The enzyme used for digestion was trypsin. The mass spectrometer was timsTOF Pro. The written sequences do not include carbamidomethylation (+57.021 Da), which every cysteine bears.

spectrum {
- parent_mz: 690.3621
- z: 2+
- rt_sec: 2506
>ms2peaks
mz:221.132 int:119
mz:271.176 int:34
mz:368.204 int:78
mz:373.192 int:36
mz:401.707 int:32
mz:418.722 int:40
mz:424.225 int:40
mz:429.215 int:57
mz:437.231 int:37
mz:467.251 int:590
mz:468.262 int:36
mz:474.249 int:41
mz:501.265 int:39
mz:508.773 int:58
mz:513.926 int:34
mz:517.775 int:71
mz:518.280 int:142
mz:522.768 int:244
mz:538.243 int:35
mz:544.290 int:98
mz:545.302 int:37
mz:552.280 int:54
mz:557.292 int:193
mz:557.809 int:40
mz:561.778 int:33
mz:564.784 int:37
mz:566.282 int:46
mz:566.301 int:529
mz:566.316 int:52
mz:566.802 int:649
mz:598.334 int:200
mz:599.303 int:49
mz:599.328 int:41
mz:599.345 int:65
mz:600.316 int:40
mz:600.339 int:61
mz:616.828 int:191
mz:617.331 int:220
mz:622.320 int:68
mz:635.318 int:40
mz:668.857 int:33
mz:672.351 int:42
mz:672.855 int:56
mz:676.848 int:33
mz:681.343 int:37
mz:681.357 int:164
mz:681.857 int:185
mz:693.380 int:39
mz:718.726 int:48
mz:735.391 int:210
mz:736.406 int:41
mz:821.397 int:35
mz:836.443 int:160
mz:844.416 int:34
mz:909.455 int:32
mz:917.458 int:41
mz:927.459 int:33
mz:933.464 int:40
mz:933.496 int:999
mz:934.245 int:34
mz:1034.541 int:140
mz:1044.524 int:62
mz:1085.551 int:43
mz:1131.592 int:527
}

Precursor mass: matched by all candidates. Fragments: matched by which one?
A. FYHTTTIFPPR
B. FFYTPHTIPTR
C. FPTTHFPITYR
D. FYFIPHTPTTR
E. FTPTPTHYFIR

Candidate E, FTPTPTHYFIR. Series b and y, matched ions: 1 for A, 1 for B, 5 for C, 1 for D and 12 for E.

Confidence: 95%
Fragment matches: 221.132 (a2) | 271.176 (y2-NH3) | 368.204 (y5(2+)) | 418.722 (y6(2+)) | 424.225 (internal-YFI) | 429.215 (b4-H2O) | 467.251 (y7(2+)) | 508.773 (y8-H2O(2+)) | 517.775 (y8(2+)) | 557.292 (y9-H2O(2+)) | 566.301 (y9(2+)) | 566.802 (y9(2+) 13C) | 598.334 (y4) | 616.828 (y10(2+)) | 617.331 (y10(2+) 13C) | 681.357 (precursor-H2O(2+)) | 681.857 (precursor-H2O(2+) 13C) | 735.391 (y5) | 836.443 (y6) | 933.496 (y7) | 1034.541 (y8) | 1131.592 (y9)